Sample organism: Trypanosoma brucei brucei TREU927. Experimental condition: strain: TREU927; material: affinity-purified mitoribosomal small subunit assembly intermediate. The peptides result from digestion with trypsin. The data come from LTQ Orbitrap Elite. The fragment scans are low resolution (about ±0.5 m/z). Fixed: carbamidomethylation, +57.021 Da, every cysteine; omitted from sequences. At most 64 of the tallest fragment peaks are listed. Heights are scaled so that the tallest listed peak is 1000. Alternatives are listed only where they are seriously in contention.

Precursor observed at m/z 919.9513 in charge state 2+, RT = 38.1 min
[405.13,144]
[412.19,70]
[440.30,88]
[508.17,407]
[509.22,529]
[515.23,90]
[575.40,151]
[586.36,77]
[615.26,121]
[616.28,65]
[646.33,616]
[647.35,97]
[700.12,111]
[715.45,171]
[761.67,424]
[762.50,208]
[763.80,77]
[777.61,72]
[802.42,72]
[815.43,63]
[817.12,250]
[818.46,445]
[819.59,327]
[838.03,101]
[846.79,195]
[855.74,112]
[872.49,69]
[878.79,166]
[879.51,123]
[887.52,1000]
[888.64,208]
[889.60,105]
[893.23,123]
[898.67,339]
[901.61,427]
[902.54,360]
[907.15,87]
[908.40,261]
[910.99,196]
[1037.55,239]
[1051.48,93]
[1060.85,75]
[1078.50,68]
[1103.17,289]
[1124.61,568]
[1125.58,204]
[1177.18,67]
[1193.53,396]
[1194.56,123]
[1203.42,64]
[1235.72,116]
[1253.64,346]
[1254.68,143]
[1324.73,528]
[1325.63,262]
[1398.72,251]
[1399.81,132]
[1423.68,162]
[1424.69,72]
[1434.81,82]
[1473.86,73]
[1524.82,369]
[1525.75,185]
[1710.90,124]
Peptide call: KWTVAESEFDAGITER
How sure: 99%
Modifications: none
Chemical formula: C81H123N21O28
Share of listed intensity explained: 48%
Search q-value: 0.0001
Species: Trypanosoma brucei
Residues whose order the peaks leave open: G12-I13, T14-R16
What each peak is: 646.33 y6 | 1124.61 y10 | 1324.73 y12 | 761.67 y7 | 1193.53 b10 | 1524.82 y14 | 1253.64 y11 | 1325.63 y12 iso1 | 908.40 y8 | 1037.55 y9 | 762.50 y7 iso1 | 1125.58 y10 iso1 | 910.99 p-H2O++ | 1525.75 y14 iso1 | 715.45 b6 | 1423.68 y13 | 575.40 y5 | 405.13 y3 | 1254.68 y11 iso1 | 1710.90 y15 | 1194.56 b10 iso1 | 1235.72 y11-H2O | 647.35 y6 iso1 | 515.23 b4 | 1434.81 b13 | 586.36 b5 | 802.42 b7 | 1424.69 y13 iso1 | 1078.50 b9